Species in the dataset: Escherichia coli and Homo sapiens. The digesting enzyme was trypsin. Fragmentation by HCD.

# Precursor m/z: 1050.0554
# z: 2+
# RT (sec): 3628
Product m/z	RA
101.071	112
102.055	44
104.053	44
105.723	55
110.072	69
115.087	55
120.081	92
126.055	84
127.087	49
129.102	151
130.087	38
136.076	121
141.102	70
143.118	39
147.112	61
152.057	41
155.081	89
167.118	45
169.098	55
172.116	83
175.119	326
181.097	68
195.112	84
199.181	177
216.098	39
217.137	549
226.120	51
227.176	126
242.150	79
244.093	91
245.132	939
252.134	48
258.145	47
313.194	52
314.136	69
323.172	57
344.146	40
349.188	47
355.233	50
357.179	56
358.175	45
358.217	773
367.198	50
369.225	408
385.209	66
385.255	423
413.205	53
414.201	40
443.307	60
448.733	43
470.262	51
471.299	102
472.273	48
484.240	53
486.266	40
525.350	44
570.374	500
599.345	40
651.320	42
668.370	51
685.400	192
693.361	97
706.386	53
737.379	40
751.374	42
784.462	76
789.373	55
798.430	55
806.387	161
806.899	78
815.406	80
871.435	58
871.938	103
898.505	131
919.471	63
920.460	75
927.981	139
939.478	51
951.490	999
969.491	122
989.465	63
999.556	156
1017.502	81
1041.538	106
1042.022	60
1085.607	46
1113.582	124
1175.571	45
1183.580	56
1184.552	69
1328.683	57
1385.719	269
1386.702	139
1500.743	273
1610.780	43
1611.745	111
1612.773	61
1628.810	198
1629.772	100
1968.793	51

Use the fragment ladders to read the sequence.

Precursor record: m/z 1050.0554 | charge 2+ | neutral mass 2098.096 Da.

y ions in order from the C-terminus, measured from water plus a proton (19.018):
y1 175.119: +156.101 = R
y3 385.255: +210.136 = possibly L/I + P
y4 570.374: +185.119 = K(+57.02)
y5 685.400: +115.026 = D
y6 784.462: +99.062 = V
y7 898.505: +114.043 = N
y8 999.556: +101.051 = T
y9 1113.582: +114.026 = N
y11 1328.683: +215.101 = possibly N + T, or Q + S
y12 1385.719: +57.036 = G
y13 1500.743: +115.024 = D
y14 1628.810: +128.067 = Q
Remainder from the last y ion to MH+: 470.29 = a stretch that the mass alone does not identify

Take a proton (1.007) as the start and read the b series from the N-terminus:
b2 245.132: +244.125 = possibly F + P, or L/I + M
b3 358.217: +113.085 = L/I
b4 471.299: +113.082 = L/I

What the steps support is (244.125 Da)LLQDG(215.101 Da)NTNVDK[Carbamidomethyl](210.136 Da)R; they leave the rest open. Each L may be isoleucine.

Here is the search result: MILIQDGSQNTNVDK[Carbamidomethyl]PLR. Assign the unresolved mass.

244.125: MI, 244.125 by calculation
215.101: SQ, 215.091 by calculation
210.136: PL, 210.137 by calculation
Its calculated mass is 2098.084 Da, and the precursor gives 2098.096.

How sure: 90%
Fragment assignments: 175.12 = y1; 385.26 = y3; 570.37 = y4; 685.40 = y5; 784.46 = y6; 898.51 = y7; 999.56 = y8; 1113.58 = y9; 1328.68 = y11; 1385.72 = y12; 693.36 = y12++; 1500.74 = y13; 1628.81 = y14; 871.44 = y15++; 927.98 = y16++; 245.13 = b2; 358.22 = b3; 471.30 = b4; 668.37 = y5-NH3; 1610.78 = y14-H2O; 1611.75 = y14-NH3; 806.39 = y14-NH3++; 919.47 = y16-NH3++; 1183.58 = b11-H2O; 1184.55 = b11-NH3; 217.14 = a2; 443.31 = a4; 1041.54 = precursor-NH3++; 199.18 = internal-IL-CO; 216.10 = internal-SQ; 227.18 = internal-IL; 242.15 = internal-IQ; 244.09 = internal-QD; 355.23 = internal-LIQ; 357.18 = internal-IQD; 414.20 = internal-IQDG; 470.26 = internal-LIQD; 101.07 = imm Q; 104.05 = imm M; 871.94 = y15++ isotope